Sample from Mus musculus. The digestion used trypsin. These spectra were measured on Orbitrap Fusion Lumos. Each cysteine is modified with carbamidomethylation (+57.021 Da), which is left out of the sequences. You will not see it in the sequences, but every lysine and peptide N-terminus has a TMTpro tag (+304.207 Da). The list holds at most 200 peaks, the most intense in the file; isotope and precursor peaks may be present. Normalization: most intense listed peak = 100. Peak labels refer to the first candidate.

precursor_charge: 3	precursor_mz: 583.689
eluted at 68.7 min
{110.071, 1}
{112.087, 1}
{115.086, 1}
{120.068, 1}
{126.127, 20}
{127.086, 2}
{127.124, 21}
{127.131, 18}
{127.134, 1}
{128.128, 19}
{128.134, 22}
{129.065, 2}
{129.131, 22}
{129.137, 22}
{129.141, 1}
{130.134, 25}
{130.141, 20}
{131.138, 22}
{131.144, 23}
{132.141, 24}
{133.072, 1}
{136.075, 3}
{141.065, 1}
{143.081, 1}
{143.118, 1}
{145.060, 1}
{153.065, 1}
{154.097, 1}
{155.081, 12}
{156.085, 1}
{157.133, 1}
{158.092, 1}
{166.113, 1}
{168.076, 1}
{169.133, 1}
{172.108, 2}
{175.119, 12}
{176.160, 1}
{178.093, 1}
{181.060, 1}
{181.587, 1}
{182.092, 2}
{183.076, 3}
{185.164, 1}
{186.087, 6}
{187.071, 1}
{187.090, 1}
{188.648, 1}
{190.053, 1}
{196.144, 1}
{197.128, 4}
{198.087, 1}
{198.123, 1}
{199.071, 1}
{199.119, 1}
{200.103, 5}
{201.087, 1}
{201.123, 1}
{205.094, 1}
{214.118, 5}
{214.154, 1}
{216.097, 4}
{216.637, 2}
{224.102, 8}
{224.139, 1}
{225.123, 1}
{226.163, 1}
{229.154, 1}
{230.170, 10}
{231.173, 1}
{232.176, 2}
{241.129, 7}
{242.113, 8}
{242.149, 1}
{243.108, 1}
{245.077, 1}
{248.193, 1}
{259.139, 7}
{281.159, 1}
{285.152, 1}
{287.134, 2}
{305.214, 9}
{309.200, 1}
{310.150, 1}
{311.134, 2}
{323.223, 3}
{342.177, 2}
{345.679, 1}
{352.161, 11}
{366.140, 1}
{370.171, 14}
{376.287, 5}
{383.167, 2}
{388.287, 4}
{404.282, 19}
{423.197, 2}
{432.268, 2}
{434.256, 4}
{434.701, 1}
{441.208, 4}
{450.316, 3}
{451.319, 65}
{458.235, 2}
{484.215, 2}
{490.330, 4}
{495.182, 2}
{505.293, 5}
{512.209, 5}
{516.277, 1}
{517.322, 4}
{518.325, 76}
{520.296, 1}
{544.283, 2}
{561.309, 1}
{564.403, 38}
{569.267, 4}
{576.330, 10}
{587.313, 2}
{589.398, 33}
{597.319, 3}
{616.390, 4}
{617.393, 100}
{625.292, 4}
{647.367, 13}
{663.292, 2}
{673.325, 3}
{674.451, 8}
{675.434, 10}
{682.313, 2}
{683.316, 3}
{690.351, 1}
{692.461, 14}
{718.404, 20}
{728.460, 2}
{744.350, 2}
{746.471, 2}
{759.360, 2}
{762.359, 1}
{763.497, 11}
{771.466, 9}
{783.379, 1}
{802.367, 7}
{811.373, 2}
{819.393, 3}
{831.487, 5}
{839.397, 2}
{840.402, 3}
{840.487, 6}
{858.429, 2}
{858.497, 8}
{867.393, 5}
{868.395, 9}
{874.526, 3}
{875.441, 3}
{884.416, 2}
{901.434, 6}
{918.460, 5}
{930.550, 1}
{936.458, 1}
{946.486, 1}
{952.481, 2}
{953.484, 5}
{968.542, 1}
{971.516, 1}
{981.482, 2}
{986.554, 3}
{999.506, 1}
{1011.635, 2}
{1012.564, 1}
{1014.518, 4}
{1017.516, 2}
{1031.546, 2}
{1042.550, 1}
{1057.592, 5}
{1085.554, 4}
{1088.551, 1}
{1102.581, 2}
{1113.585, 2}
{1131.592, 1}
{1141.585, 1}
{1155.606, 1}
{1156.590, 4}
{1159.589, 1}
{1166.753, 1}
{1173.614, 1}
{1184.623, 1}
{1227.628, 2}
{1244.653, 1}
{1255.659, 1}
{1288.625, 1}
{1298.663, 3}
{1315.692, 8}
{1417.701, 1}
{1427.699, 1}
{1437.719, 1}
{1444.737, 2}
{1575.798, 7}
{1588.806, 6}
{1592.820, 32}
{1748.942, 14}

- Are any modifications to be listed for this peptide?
  Negative.

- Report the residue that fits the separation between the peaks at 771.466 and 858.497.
  Difference 87.031, in line with serine (S) (residue mass 87.032).

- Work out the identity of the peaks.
  451.32	y1
226.16	y1++
564.40	y2
692.46	y3
763.50	y4
404.28	b1
518.33	b2
617.39	b3
771.47	b5
858.50	b6
986.55	b7
1057.59	b8
674.45	y3-H2O
675.43	y3-NH3
746.47	y4-NH3
874.53	y5-NH3
840.49	b6-H2O
968.54	b7-H2O
376.29	a1
490.33	a2
589.40	a3
127.09	internal PG-CO
145.06	internal GS
155.08	internal PG
169.13	internal VP-CO
172.11	internal QA-CO
197.13	internal VP
198.09	internal SQ-H2O
200.10	internal QA
214.12	internal NV
214.15	internal QL-CO
216.10	internal SQ
224.10	internal PGS-H2O
242.11	internal PGS
242.15	internal QL
287.13	internal SQA
370.17	internal PGSQ
441.21	internal PGSQA
569.27	internal PGSQAQ
305.21	intact tag
126.13	tag reporter
127.12	tag reporter
127.13	tag reporter
127.13	tag reporter
128.13	tag reporter
128.13	tag reporter
129.13	tag reporter
129.14	tag reporter
129.14	tag reporter
130.13	tag reporter
130.14	tag reporter
131.14	tag reporter
131.14	tag reporter
132.14	tag reporter
156.09	internal PG iso1

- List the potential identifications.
  - VNVPGSQAQLK: very high, 99%
Probably co-isolated: EAAAALVEEETRR/3 at m/z 583.65, with y1 175.12, y3 432.27, b2 505.29, y4 561.31, b3 576.33, b4 647.37, y5 690.35, b5 718.40, y6 819.39, b6 831.49, y7 918.46, b7 930.55, y8 1031.55, y9 1102.58, y10 1173.61, y11 1244.65, y12 1315.69